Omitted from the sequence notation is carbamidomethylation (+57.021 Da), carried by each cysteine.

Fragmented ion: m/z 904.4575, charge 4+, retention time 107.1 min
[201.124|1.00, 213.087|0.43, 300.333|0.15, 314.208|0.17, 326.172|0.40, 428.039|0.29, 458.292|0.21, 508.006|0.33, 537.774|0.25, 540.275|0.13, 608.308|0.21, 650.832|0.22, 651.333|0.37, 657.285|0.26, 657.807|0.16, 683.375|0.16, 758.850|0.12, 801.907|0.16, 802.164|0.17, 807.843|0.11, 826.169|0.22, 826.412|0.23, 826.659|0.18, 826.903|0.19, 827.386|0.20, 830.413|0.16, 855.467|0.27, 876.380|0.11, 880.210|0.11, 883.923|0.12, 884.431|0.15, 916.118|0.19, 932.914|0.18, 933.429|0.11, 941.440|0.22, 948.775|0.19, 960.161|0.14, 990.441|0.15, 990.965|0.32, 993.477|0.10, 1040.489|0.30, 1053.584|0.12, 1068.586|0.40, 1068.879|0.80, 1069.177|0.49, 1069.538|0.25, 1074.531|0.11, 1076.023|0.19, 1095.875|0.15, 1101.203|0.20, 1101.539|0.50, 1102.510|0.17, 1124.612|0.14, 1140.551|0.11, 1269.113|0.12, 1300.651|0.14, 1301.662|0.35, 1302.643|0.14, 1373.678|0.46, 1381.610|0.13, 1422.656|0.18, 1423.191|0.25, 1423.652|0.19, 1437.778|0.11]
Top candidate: SLIPDIK[Label:2H(4)]PLAGQEAVVDLHADDSR[Label:13C(6)]IS[Phospho]EDETER[Label:13C(6)]
Confidence: 0.55
Next best: SLIPDIK[Label:2H(4)]PLAGQEAVVDLHADDS[Phospho]R[Label:13C(6)]ISEDETER[Label:13C(6)], probability 0.35
Assignments (best match):
* 201.124 = b2
* 314.208 = b3
* 326.172 = internal-IPD
* 458.292 = internal-PDIK[Label:2H(4)]
* 540.275 = y4
* 608.308 = y10-H3PO4^2+
* 657.285 = y10^2+
* 758.850 = y13-H3PO4^2+
* 807.843 = y13^2+
* 827.386 = y14-H3PO4^2+
* 876.380 = y14^2+
* 883.923 = y15-H3PO4^2+
* 884.431 = y15-H3PO4^2+ isotope
* 932.914 = y15^2+
* 941.440 = y16-H3PO4^2+
* 948.775 = y25^3+
* 990.441 = y16^2+
* 990.965 = y17-H3PO4^2+
* 1040.489 = y18-H3PO4^2+
* 1068.879 = b29^3+
* 1076.023 = y19-H3PO4^2+
* 1101.203 = y29^3+
* 1101.539 = y29^3+ isotope
* 1140.551 = y20-H3PO4^2+
* 1373.678 = y25-H3PO4^2+
* 1422.656 = y25^2+

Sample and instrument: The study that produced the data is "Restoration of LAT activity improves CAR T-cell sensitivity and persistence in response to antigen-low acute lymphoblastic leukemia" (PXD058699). Biological source: Homo sapiens. The sample: strain: Jurkat (CD22BBz CAR clone) co-incubated with NALM6; material: cells; time: 15 min co-incubation; extract: phosphopeptides (TiO2 and Fe-NTA enrichment); fraction: high pH fraction 11. Proteins were cut into peptides with trypsin. MS2 spectra: HCD, acquired on Q Exactive HF-X.